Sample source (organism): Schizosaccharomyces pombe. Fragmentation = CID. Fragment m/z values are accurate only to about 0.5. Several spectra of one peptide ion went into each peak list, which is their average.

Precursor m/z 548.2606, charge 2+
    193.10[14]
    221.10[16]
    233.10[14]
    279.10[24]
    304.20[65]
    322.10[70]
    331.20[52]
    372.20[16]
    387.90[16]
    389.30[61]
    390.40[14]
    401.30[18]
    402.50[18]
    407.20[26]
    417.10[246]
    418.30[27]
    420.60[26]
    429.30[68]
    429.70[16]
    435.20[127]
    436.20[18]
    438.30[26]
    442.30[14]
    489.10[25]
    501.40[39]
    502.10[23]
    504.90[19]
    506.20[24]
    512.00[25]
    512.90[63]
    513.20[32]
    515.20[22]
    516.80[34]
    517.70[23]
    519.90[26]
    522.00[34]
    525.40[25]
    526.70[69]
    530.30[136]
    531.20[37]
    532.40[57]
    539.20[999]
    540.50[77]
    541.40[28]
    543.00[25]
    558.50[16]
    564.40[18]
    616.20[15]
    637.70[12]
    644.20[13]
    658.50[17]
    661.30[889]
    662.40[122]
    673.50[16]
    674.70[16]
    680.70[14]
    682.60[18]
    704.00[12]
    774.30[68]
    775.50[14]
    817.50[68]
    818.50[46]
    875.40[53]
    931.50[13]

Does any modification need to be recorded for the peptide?
Yes. Modification entry: carbamidomethylation on C7.

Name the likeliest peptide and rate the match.
GYTIPEC[Carbamidomethyl]QK (99%)

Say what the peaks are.
  304.20 b3-H2O
  322.10 b3
  407.20 a4
  417.10 b4-H2O or y3-H2O
  435.20 y3 or b4
  438.30 y7²⁺
  519.90 y8²⁺
  532.40 b5
  539.20 precursor-H2O²⁺
  661.30 y5
  662.40 y5 isotope
  774.30 y6
  875.40 y7

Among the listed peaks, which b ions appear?
b3 and b5.